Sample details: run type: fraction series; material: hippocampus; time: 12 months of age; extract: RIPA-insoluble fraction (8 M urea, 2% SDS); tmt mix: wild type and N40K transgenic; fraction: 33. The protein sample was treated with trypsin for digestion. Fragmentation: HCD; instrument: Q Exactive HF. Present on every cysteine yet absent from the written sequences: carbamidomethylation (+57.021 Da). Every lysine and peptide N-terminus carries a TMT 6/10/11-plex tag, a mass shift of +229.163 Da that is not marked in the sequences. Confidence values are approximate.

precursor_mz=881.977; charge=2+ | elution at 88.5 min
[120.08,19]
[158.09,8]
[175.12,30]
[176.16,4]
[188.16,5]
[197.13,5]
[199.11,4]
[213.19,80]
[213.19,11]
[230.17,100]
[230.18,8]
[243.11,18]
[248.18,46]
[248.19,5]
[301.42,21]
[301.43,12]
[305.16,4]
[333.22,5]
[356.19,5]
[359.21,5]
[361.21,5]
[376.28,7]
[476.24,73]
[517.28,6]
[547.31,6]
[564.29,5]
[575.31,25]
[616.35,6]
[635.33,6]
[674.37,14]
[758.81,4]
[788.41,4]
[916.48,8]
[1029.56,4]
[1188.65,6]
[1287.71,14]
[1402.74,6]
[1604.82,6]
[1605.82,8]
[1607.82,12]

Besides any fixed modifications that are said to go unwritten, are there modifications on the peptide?
None to report.

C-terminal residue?
R, that is, arginine.

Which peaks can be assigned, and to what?
175.12: y1 +R | 564.29: y5 | 635.33: y6 +A | 1188.65: y11 | 1287.71: y12 +V | 1402.74: y13 +D | 361.21: b1 +M | 476.24: b2 +D | 575.31: b3 +V | 674.37: b4 +V | 788.41: b5 +N | 916.48: b6 +Q | 1029.56: b7 +L | 158.09: y1-NH3 | 305.16: y2-NH3 | 333.22: a1 | 547.31: a3 | 243.11: int GGQ | 356.19: int NQL | 120.08: imm. F | 230.17: tag ion

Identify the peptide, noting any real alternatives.
* MDVVNQLVAGGQFR - 99%

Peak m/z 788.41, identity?
m/z 788.41 is labelled b5, which refers to the first 5 residues (MDVVN), charge 1+.

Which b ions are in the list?
b1, b2, b3, b4, b5, b6 and b7.